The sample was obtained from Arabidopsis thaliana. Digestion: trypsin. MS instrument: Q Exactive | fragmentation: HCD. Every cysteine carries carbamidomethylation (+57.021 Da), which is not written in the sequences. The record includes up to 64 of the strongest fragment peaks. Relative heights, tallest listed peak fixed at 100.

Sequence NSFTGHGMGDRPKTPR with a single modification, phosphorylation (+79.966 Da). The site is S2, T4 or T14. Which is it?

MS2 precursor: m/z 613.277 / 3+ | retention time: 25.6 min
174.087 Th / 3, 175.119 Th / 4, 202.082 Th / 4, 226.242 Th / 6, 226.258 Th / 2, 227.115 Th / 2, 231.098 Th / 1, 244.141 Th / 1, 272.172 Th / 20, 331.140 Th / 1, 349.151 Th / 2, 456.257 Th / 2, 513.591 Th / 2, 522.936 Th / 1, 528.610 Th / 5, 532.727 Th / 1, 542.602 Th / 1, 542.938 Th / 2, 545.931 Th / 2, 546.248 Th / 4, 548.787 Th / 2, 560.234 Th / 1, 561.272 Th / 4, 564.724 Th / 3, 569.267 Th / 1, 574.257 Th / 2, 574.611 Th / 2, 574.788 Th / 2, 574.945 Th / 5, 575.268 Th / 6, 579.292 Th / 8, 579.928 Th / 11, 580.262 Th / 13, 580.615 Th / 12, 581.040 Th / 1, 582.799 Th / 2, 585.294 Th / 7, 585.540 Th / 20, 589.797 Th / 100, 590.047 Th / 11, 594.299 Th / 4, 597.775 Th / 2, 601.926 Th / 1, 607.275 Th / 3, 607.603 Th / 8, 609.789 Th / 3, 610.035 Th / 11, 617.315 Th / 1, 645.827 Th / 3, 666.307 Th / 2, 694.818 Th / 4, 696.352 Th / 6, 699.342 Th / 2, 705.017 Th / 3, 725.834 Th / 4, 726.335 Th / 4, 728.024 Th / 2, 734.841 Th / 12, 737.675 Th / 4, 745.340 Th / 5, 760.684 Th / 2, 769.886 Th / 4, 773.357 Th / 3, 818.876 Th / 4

It is T14, and not T4, that fits y10^2 at 597.775, y11^2 at 666.307 and y12^2 at 694.818. The assignment to T14 agrees with y12^2 at 694.818, y13^2 at 745.340 and y14^2 at 818.876, while the assignment to S2 does not. The modification is located at T14, i.e. NSFTGHGMGDRPKT[Phospho]PR.

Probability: 99%
Peak identities: 174.087 -> a2; 175.119 -> y1; 202.082 -> b2; 272.172 -> y2; 331.140 -> b3-18; 349.151 -> b3; 546.248 -> y14^3; 548.787 -> y10-98^2; 569.267 -> y9^2; 580.615 -> parent-98^3; 597.775 -> y10^2; 607.275 -> parent-18^3; 607.603 -> parent-17^3; 617.315 -> y11-98^2; 645.827 -> y12-98^2; 666.307 -> y11^2; 694.818 -> y12^2; 696.352 -> y13-98^2; 734.841 -> b14-98^2; 745.340 -> y13^2; 769.886 -> y14-98^2; 818.876 -> y14^2